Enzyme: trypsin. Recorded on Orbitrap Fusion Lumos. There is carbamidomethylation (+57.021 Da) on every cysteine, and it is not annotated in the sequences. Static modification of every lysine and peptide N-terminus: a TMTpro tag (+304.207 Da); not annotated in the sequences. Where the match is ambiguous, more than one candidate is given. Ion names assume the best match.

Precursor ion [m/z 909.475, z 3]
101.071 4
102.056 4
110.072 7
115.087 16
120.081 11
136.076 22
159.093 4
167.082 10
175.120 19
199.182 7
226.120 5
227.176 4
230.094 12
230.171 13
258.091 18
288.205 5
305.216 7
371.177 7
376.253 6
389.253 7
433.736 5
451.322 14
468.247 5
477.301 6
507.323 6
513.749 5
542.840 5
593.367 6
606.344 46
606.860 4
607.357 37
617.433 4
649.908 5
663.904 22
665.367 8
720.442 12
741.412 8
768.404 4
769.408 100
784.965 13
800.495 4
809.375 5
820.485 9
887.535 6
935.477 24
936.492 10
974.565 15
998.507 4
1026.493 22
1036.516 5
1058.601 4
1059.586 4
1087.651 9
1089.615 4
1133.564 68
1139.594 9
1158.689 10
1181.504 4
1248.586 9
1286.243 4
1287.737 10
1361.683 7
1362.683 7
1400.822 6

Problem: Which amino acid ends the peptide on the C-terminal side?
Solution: R, that is, arginine.

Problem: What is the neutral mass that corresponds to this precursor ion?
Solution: Take the m/z, subtract 1.00728, multiply what remains by 3, and you get 2725.403 Da.

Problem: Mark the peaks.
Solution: 175.120: y_1 +R; 288.205: y_2 +L; 389.253: y_3 +T; 665.367: y_5 +FE; 1036.516: y_8 +QNE; 1133.564: y_9 +P; 1248.586: y_10 +D; 1361.683: y_11 +L; 376.253: b_1 +A; 477.301: b_2 +T; 606.344: b_3 +E; 769.408: b_4 +Y; 1026.493: b_6 +PC; 741.412: a_4; 199.182: LL-CO internal; 226.120: PQ internal; 227.176: LL internal; 258.091: PC internal; 371.177: PCL internal; 101.071: imm Q; 102.056: imm E; 120.081: imm F; 136.076: imm Y; 305.216: tag ion; 1362.683: y_11 iso1

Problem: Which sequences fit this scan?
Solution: ATEYPCLLILDPQNEFETLR
How sure: very high, 99%
Likely also present: KFEAEILEAISSNSVVIIR [z=3] - 887.535: y_8; 974.565: y_9; 1087.651: y_10; 1158.689: y_11; 1287.737: y_12; 1400.822: y_13